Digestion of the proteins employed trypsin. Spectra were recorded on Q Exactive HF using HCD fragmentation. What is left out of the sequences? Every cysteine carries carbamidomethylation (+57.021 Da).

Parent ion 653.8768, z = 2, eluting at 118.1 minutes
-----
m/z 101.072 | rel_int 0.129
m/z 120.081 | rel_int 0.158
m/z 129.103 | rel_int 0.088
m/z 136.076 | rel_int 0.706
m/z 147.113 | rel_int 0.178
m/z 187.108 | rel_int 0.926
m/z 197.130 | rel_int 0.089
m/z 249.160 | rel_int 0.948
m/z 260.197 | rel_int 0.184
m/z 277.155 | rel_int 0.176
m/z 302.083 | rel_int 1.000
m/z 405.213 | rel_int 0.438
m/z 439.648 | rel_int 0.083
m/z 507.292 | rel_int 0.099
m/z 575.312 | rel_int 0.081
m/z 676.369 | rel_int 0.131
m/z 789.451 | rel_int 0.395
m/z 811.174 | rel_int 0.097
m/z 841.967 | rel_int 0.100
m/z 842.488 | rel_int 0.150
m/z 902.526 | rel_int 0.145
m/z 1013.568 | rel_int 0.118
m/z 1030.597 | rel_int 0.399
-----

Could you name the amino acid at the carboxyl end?
Residue: lysine (K).

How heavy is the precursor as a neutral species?
That works out to 1305.739 Da: (m/z − 1.00728) × 2.

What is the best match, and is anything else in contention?
YLQILTEWLK
Conf.: 0.90
Other possibilities: none found

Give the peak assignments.
101.072 = imm Q; 129.103 = y1-18; 136.076 = imm Y; 147.113 = y1; 249.160 = a2; 260.197 = y2; 277.155 = b2; 405.213 = b3; 507.292 = y8-17(2+); 575.312 = y4; 676.369 = y5; 789.451 = y6; 902.526 = y7; 1013.568 = y8-17; 1030.597 = y8

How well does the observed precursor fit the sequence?
A theoretical m/z of 653.8739 puts the error at +4.4 ppm.

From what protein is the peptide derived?
Proline iminopeptidase (BSQ49_00190, A0A3Q8CL13, Liquorilactobacillus hordei), residues 285 to 294.